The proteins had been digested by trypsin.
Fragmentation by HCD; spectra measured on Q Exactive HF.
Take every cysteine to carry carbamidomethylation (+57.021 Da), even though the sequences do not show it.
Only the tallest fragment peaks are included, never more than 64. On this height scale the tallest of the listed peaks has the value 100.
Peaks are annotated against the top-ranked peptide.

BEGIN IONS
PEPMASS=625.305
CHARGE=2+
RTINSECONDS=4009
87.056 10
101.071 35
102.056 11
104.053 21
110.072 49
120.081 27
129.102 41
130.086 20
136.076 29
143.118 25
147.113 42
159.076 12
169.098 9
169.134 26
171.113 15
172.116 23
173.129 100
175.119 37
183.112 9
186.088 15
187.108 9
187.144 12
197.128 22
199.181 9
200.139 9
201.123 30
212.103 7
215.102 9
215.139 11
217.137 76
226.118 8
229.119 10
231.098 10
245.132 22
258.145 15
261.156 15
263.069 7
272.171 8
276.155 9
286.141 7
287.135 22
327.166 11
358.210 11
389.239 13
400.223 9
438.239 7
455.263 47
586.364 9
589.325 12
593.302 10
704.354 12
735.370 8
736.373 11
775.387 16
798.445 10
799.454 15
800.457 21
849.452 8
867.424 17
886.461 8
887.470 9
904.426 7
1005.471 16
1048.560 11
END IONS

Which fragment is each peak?
- 102.056: immonium E
- 104.053: immonium M
- 129.102: y1-H2O
- 130.086: y1-NH3
- 147.113: y1
- 217.137: a2
- 245.132: b2
- 258.145: y2-H2O
- 276.155: y2
- 389.239: y3
- 589.325: y5
- 775.387: y7
- 904.426: y8
- 1005.471: y9

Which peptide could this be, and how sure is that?
MLTEADAEIEK - near certain

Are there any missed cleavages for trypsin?
Count: 0.

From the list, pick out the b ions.
b2.